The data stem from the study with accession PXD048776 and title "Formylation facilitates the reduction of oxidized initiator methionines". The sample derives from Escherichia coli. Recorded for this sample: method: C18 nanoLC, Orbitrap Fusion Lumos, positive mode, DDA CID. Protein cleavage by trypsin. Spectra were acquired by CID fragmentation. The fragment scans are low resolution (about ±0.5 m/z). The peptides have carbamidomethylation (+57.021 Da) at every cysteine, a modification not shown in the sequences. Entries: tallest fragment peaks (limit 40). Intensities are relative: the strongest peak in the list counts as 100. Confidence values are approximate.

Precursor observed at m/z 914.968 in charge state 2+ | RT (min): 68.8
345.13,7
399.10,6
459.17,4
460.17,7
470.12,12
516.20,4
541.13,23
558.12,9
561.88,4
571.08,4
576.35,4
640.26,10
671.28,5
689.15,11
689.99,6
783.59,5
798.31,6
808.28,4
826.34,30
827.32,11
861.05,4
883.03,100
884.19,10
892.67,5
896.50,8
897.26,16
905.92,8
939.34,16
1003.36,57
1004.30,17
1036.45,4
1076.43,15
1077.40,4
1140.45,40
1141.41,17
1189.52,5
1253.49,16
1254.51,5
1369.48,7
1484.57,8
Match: M(diox)VVTLIHPIAM(ox)DDGLR - fairly high
Mods: dioxidation on M1 and oxidation on M11; Elemental formula: C78H133N21O25S2; Calculated monoisotopic mass: 1827.9223 Da; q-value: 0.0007
Peaks accounted for: [(345.13, "y3"), (460.17, "y4"), (1003.36, "y9"), (1140.45, "y10"), (1253.49, "y11"), (576.35, "b5"), (689.15, "b6"), (826.34, "b7"), (1036.45, "b9"), (1254.51, "b11"), (1369.48, "b12"), (1484.57, "b13"), (671.28, "b6-18"), (808.28, "b7-18"), (798.31, "a7"), (558.12, "y5-17 or b5-18"), (905.92, "precursor-18^2"), (689.99, "b6 M+1"), (827.32, "b7 M+1"), (1004.30, "y9 M+1"), (1141.41, "y10 M+1")]